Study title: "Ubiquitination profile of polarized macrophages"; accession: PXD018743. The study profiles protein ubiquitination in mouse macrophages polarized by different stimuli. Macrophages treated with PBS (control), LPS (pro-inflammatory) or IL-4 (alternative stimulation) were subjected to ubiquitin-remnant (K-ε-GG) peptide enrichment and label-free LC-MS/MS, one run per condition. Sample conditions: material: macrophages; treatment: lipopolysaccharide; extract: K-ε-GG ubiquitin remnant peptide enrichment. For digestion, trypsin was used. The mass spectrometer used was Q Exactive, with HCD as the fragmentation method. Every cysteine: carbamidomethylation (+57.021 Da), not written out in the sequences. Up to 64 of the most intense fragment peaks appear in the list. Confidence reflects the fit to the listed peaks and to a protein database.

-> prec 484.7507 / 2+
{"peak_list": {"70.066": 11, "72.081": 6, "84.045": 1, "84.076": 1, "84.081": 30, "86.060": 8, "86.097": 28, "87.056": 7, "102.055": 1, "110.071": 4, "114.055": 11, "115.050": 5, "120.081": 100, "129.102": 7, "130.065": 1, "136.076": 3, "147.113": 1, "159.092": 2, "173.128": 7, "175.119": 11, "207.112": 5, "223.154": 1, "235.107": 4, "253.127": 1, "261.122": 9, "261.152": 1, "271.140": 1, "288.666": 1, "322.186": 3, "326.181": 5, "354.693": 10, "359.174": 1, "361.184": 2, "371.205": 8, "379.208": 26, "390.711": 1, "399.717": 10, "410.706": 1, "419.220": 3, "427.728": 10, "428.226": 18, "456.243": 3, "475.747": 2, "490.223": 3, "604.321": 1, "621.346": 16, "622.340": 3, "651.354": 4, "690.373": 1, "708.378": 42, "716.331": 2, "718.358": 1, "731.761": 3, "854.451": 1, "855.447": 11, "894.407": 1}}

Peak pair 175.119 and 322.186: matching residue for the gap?
Gap 147.067: phenylalanine (F), residue mass 147.068.

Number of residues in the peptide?
A total of 7 residues.

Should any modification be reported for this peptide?
Yes, this peptide carries acetylation on the N-terminus and a diglycine remnant of ubiquitin on K4.

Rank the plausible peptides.
#1 (+42.01)-AFSK(+114.04)GFR	near certain

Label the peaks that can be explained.
175.119 y1; 322.186 y2; 379.208 y3; 621.346 y4; 708.378 y5; 354.693 y5++; 855.447 y6; 428.226 y6++; 114.055 b1; 261.122 b2; 604.321 y4-NH3; 690.373 y5-H2O; 419.220 y6-H2O++; 86.060 a1; 475.747 parent-H2O++; 207.112 internal-FS-CO; 235.107 internal-FS; 120.081 imm. F

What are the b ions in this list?
b1 and b2.

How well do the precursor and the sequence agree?
The m/z calculates to 484.7511, so the error is -0.7 ppm.

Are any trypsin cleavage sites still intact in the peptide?
No.

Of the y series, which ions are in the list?
y1, y2, y3, y4, y5 and y6.